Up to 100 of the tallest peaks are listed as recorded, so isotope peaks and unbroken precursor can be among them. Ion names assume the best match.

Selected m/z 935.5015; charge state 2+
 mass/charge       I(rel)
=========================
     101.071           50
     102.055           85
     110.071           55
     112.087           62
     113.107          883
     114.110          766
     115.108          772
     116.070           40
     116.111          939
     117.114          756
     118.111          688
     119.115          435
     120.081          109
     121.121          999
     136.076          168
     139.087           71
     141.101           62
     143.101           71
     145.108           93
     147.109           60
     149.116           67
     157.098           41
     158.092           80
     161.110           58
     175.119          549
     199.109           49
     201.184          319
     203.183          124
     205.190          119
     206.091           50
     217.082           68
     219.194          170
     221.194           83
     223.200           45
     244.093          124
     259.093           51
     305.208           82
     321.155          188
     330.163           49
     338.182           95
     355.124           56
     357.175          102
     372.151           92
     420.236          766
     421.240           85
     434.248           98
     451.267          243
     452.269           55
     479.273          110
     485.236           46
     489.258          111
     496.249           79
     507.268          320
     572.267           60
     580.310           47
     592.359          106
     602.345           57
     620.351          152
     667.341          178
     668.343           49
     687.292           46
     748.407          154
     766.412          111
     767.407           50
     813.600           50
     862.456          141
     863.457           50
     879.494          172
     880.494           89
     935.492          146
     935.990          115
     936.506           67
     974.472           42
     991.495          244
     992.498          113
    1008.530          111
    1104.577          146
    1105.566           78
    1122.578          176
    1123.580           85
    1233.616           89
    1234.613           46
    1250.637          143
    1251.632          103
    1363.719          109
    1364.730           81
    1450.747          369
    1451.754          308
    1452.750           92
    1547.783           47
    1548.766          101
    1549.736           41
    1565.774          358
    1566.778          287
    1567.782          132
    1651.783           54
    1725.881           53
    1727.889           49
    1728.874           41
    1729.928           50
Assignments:
  175.119 y1+
  338.182 y2+
  451.267 y3+
  580.310 y4+
  667.341 y5+
  766.412 y6+
  879.494 y7+
  1008.530 y8+
  1122.578 y9+
  1250.637 y10+
  1363.719 y11+
  1450.747 y12+
  420.236 b1+
  507.268 b2+
  620.351 b3+
  748.407 b4+
  862.456 b5+
  991.495 b6+
  1104.577 b7+
  158.092 y1-NH3+
  321.155 y2-NH3+
  434.248 y3-NH3+
  496.249 y8-NH3++
  1105.566 y9-NH3+
  1233.616 y10-NH3+
  489.258 b2-H2O+
  602.345 b3-H2O+
  974.472 b6-NH3+
  479.273 a2+
  592.359 a3+
  935.492 precursor++
  217.082 int(SE)
  244.093 int(NE)
  330.163 int(SEL)
  357.175 int(NEL)
  372.151 int(QNE)
  485.236 int(LQNE)
  101.071 imm. Q
  102.055 imm. E
  112.087 imm. R-NH3
  136.076 imm. Y
  113.107 tag reporter
  114.110 tag reporter
  115.108 tag reporter
  116.111 tag reporter
  117.114 tag reporter
  118.111 tag reporter
  119.115 tag reporter
  121.121 tag reporter
  421.240 b1+ 13C
  452.269 y3+ 13C
  668.343 y5+ 13C
  863.457 b5+ 13C
  880.494 y7+ 13C
  935.990 precursor++ 13C
  992.498 b6+ 13C
  1123.580 y9+ 13C
  1234.613 y10-NH3+ 13C
  1251.632 y10+ 13C
  1364.730 y11+ 13C
  1451.754 y12+ 13C
  1452.750 y12+ 13C2
Putative peptide: [iTRAQ8plex]-DSLQNELVSELYR
Probability correct: 0.99
PTMs: an iTRAQ 8-plex tag on the N-terminus
Formula: C74[13C]7H132N21[15N]O28
Calculated mass: 1868.9787 Da
Error: +5.2 ppm
Matched intensity: 80%
Protein match: Dynamin GTPase (DYN1, B7G3L7)
Organism: Phaeodactylum tricornutum
Measured neutral mass: 1868.988 Da
Residues whose order the peaks leave open: none

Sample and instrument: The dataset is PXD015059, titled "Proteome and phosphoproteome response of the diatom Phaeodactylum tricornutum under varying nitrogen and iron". Species of origin: Phaeodactylum tricornutum. Digestion of the proteins employed trypsin. Source instrument: LTQ Orbitrap Velos.